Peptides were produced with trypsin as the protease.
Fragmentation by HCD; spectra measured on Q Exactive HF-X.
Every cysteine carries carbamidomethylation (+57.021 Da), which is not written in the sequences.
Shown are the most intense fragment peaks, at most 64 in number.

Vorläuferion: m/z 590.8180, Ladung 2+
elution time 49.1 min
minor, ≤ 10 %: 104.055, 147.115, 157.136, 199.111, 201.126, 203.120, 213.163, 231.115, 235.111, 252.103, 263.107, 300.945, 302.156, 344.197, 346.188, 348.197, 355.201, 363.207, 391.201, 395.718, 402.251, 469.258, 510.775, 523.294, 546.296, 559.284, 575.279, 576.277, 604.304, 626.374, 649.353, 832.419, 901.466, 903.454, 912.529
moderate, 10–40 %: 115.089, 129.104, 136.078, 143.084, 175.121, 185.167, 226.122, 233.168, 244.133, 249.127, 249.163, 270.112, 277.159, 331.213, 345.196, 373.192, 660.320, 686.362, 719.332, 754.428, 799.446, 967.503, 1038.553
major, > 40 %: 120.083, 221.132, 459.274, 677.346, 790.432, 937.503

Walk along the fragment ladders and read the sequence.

The precursor is at m/z 590.8180, its charge is 2+, and its neutral mass is 1179.621 Da.

y ions, from the C-terminus, starting at water plus a proton (19.018):
y1 175.121: +156.103 = R
y? 331.213: +156.092 = a gap consistent with R, or G + V
y? 402.251: +71.038 = A
y? 459.274: +57.023 = G
y? 677.346: +218.072 = a gap consistent with A + M(+15.99), or M + S
y? 790.432: +113.086 = L/I
y? 937.503: +147.071 = F
y? 1038.553: +101.050 = T
Mass difference, last y ion to MH+: 142.08 = possibly A + A

With a proton (1.007) as the starting point, the b ladder from the N-terminus reads:
b2 143.084: +142.077 = possibly A + A
b3 244.133: +101.049 = T
b4 391.201: +147.068 = F

So far the sequence reads <gap 142.077>TFL<gap 218.072>GA<gap 156.092>R, with masses in place of the unread parts. L = Leu or Ile.

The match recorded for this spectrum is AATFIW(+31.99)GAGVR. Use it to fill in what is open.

142.077 Da is AA, whose residues add up to 142.074.
218.072 Da is W(+31.99), whose residues add up to 218.069.
156.092 Da is GV, whose residues add up to 156.090.
The peptide's calculated mass is 1179.604 Da.

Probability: 0.90
What each peak is: {"y1+": 175.121, "y3+": 331.213, "y4+": 402.251, "y5+": 459.274, "y6+": 677.346, "y7+": 790.432, "y7++": 395.718, "y8+": 937.503, "y8++": 469.258, "y9+": 1038.553, "b2+": 143.084, "b3+": 244.133, "b4+": 391.201, "y6-NH3+": 660.320, "y9-H2O++": 510.775, "y10-H2O++": 546.296, "b3-H2O+": 226.122, "b4-H2O+": 373.192, "a2+": 115.089, "a4+": 363.207, "internal-TF-CO": 221.132, "internal-TF-H2O": 231.115, "internal-TF": 249.127, "immonium F": 120.083}